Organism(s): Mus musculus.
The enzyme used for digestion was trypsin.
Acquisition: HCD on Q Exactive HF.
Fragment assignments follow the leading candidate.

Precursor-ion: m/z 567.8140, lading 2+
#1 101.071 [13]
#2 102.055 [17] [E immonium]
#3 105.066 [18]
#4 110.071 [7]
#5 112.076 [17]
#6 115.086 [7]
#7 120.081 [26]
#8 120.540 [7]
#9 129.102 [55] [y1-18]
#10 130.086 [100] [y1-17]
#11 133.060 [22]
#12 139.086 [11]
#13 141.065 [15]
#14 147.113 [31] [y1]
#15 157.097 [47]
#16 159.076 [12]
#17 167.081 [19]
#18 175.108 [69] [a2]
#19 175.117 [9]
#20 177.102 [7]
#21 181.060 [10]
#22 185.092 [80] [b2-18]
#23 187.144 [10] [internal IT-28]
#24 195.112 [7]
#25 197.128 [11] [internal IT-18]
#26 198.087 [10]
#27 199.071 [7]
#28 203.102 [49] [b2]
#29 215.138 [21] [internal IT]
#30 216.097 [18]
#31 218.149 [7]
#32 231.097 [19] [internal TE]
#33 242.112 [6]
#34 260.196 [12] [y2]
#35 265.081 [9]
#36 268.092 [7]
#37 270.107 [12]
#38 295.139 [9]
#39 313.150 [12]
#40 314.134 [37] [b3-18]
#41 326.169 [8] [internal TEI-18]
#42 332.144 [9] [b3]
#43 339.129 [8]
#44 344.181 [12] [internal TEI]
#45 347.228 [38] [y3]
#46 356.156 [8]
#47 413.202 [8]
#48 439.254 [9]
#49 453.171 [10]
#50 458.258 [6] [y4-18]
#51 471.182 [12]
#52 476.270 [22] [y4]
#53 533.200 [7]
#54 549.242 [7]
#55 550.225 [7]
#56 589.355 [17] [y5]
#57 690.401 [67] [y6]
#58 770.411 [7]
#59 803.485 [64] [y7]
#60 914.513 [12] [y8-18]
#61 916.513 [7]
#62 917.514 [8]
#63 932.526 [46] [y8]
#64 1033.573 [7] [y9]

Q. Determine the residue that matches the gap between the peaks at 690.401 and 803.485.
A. Gap: 113.084 | Match: leucine or isoleucine (L/I) | Residue mass: 113.084

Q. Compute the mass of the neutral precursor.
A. 1133.613 Da. Working: subtract the proton mass 1.00728 from the m/z, then multiply by 2.

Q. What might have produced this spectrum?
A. TTEITLESLK
Match probability: 0.99

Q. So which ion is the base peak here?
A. m/z 130.086, ion y1-17, the last residue (K), charge 1+ after loss of ammonia.